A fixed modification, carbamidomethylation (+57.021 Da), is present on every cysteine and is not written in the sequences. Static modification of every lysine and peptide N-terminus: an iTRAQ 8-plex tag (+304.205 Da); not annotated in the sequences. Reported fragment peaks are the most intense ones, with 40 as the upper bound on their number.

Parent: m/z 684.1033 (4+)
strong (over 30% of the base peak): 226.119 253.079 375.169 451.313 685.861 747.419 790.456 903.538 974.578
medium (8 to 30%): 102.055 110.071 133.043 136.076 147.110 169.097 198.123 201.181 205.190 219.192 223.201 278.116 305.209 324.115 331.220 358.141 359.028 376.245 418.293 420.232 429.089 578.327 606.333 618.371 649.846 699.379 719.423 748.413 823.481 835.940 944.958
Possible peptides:
  ALEEVGCCIVGQTADIVPADRR (highly likely)
Modified residues: only the fixed ones | Chemical formula: C107[13C]7H193N34[15N]O38S2 | Precursor mass error: -1.9 ppm | Intensity explained: 18% | Bond coverage: 7 of 21 | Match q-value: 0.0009 | Protein: Spermatogonial stem-cell renewal factor (C7M84_019389, A0A3R7P724) | Measured neutral mass: 2732.384 Da
Annotated peaks: 102.055 Imm-E, 133.043 Imm-C(cam), 331.220 y(2), 376.245 b(1), 618.371 b(3), 649.846 y(12)^2, 699.379 y(13)^2, 719.423 a(4), 747.419 b(4), 835.940 y(15)^2

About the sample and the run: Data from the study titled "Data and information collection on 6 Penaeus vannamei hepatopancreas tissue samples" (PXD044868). Derived from Penaeus vannamei. Experimental condition: material: hepatopancreas; treatment: white spot syndrome virus infection; time: 12 h post infection. Proteolytic enzyme: trypsin. Instrument = Q Exactive HF.